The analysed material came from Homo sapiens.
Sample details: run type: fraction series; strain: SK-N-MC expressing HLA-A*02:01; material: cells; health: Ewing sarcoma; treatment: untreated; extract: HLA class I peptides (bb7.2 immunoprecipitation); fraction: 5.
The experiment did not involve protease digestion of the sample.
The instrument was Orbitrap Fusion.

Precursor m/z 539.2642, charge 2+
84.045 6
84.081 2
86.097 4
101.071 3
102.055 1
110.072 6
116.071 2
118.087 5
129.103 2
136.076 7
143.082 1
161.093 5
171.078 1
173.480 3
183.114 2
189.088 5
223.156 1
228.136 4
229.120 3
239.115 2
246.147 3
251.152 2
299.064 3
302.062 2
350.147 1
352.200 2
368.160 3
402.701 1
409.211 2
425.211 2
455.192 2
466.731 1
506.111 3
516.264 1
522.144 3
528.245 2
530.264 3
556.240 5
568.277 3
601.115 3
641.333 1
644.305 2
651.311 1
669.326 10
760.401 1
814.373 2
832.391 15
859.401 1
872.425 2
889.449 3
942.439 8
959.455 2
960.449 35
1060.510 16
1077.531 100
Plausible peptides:
1. TSETHIYQV	very high
Chemical formula: C47H72N12O17
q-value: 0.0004
From protein: Cleavage and polyadenylation specificity factor subunit 2 (CPSF2, Q9P2I0)
Taxon: Homo sapiens
Residues the ladder does not order: T1-S2, T4-H5
Ion assignments: 118.087 y1, 246.147 y2, 409.211 y3, 760.401 y6, 889.449 y7, 189.088 b2, 556.240 b5, 669.326 b6, 832.391 b7, 960.449 b8, 228.136 y2-H2O, 229.120 y2-NH3, 872.425 y7-NH3, 959.455 y8-NH3, 171.078 b2-H2O, 651.311 b6-H2O, 814.373 b7-H2O, 942.439 b8-H2O, 161.093 a2, 528.245 a5, 641.333 a6, 530.264 precursor-H2O^2+, 1077.531 precursor, 223.156 int HI-CO, 239.115 int TH, 251.152 int HI, 350.147 int ETH-H2O, 352.200 int THI, 368.160 int ETH, 455.192 int SETH, 84.045 Imm-E-H2O, 86.097 Imm-L/I, 101.071 Imm-Q, 102.055 Imm-E, 110.072 Imm-H, 136.076 Imm-Y